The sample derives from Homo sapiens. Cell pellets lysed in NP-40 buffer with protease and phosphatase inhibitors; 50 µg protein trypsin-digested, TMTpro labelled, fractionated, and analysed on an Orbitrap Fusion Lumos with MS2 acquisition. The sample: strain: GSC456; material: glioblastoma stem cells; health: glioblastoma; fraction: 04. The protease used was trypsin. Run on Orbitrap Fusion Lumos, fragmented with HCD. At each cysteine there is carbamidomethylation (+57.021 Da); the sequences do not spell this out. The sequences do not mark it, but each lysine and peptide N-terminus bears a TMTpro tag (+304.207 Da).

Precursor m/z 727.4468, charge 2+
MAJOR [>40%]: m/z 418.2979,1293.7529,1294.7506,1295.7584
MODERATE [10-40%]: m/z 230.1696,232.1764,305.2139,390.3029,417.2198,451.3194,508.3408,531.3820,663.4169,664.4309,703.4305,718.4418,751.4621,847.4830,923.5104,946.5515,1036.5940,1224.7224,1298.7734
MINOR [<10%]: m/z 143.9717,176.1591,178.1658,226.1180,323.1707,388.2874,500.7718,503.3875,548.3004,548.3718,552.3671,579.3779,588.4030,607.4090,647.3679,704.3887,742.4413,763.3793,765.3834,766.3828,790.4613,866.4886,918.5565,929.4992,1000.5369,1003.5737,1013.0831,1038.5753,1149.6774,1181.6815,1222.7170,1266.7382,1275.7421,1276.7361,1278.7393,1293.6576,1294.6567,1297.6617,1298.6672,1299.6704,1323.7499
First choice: ILGDSGVGK
Estimated probability: 0.65
Other contenders: LIGDSGVGK (confidence 0.30)
Precursor neutral mass: 1452.879 Da
Marked peaks (best match):
305.2139	tag ion
390.3029	a1
418.2979	b1
451.3194	y1
503.3875	a2
508.3408	y2
531.3820	b2
588.4030	b3
607.4090	y3
664.4309	y4
703.4305	b4
718.4418	parent-H2O++
751.4621	y5
790.4613	b5
847.4830	b6
866.4886	y6
918.5565	a7
923.5104	y7
946.5515	b7
1003.5737	b8
1036.5940	y8